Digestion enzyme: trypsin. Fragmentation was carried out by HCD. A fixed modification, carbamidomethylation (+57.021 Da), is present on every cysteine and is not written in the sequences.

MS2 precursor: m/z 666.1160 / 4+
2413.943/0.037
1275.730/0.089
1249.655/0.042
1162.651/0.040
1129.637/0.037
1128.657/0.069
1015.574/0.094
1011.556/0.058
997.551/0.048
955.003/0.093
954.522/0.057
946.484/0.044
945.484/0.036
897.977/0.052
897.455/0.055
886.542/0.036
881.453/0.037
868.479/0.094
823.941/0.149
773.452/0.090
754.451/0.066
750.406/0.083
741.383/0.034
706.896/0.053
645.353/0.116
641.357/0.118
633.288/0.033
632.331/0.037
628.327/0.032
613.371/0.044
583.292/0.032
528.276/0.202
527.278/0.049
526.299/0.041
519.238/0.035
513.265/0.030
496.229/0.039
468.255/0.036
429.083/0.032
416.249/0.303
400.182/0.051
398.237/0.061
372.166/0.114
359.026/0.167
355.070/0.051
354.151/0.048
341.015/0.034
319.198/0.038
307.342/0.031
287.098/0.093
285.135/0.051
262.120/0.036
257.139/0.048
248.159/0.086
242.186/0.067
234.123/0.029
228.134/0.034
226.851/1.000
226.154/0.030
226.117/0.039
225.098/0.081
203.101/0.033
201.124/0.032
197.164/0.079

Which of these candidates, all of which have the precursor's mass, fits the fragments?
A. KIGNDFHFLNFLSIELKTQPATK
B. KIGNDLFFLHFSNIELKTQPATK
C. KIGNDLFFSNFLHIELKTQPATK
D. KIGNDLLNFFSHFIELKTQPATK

Answer D: KIGNDLLNFFSHFIELKTQPATK.

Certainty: 0.99
Ions assigned: SH internal = 225.098, QP internal = 226.117, LN internal = 228.134, NF-CO internal = 234.123, b2 = 242.186, y2 = 248.159, HF-CO internal = 257.139, NF internal = 262.120, HF internal = 285.135, GND internal = 287.098, y3 = 319.198, FSH internal = 372.166, y4-H2O = 398.237, IGND internal = 400.182, y4 = 416.249, FFSH internal = 519.238, y5-H2O = 526.299, y5-NH3 = 527.278, b5 = 528.276, y6-NH3 = 628.327, b6 = 641.357, y6 = 645.353, y12^2 = 706.896, y13^2 = 750.406, b7 = 754.451, y7 = 773.452, b14^2 = 823.941, b8 = 868.479, y8 = 886.542, y16-H2O^2 = 945.484, b9-H2O = 997.551, b9 = 1015.574, y10 = 1128.657, b11 = 1249.655, y11 = 1275.730